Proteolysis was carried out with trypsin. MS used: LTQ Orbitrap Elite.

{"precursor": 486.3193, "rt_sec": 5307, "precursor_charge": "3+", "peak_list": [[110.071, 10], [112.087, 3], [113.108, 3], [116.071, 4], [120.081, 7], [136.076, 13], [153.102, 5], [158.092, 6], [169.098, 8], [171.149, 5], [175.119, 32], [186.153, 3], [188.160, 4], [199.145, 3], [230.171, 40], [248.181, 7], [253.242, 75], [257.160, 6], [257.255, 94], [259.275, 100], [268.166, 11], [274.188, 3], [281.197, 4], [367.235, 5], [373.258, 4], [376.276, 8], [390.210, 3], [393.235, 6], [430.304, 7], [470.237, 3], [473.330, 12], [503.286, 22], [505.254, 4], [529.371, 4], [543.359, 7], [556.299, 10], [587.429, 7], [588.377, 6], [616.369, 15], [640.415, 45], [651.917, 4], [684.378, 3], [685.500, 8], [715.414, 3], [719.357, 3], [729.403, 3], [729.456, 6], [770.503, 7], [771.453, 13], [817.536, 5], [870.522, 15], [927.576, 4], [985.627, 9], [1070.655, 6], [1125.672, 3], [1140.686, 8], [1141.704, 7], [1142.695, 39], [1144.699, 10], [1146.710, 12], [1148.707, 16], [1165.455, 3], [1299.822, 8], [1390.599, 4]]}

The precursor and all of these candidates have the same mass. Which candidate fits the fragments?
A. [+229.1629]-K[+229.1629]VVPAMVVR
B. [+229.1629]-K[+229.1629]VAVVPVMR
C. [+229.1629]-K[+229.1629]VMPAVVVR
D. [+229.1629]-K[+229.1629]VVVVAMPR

C fits best. How many b and y ions does each candidate match? 6 for A, 4 for B, 10 for C and 4 for D.

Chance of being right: 99%
Matched peaks:
ion	m/z
y6	640.42
intact tag	230.17
y1	175.12
y8	870.52
y7	771.45
b5	985.63
b1	587.43
y5	543.36
y2-NH3	257.16
y1-NH3	158.09
b3	817.54
y3	373.26
y2	274.19
R-NH3 immonium	112.09